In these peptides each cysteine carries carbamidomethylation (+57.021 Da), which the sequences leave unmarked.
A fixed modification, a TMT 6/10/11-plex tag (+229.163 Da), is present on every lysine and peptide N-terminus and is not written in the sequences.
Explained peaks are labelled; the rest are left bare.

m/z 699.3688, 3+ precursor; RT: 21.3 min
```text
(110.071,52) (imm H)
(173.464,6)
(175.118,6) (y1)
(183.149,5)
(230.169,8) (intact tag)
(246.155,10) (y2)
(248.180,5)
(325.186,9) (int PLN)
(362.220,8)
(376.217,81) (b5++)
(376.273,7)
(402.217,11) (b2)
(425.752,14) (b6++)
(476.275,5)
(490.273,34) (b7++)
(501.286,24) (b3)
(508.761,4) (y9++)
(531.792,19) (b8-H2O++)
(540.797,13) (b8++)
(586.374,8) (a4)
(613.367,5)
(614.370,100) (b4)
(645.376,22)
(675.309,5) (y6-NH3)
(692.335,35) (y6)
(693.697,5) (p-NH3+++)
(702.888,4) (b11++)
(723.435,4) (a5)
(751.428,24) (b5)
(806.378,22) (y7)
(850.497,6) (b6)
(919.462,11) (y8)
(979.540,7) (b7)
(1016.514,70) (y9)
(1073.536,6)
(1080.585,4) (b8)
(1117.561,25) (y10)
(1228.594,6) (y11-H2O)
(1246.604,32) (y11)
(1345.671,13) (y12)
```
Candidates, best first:
  GDVIHVETPLNPYGEAR (confidence 99%)
Calculated monoisotopic mass: 2095.0901 Da
Mass error: -2.6 ppm
Intensity explained: 91%
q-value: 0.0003
Protein: Putative pyridoxal phosphate binding protein (CTHT_0003130, G0RZJ0)
Taxon: Chaetomium thermophilum
Observed mass: 2095.085 Da
Order not shown by the fragments: G1-D2, P12-E15

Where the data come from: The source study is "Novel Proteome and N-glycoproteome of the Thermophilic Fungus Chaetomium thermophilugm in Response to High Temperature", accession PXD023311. Sample: Thermochaetoides thermophila. Sample details: strain: CGMCC 3.17990; material: mycelium; medium: CCM medium; time: 3 days growth; temperature: 30, 50 and 55 °C mixed in one TMT set; fraction: 13. Proteins were subjected to digestion with trypsin. Which instrument and fragmentation? Q Exactive Plus and HCD.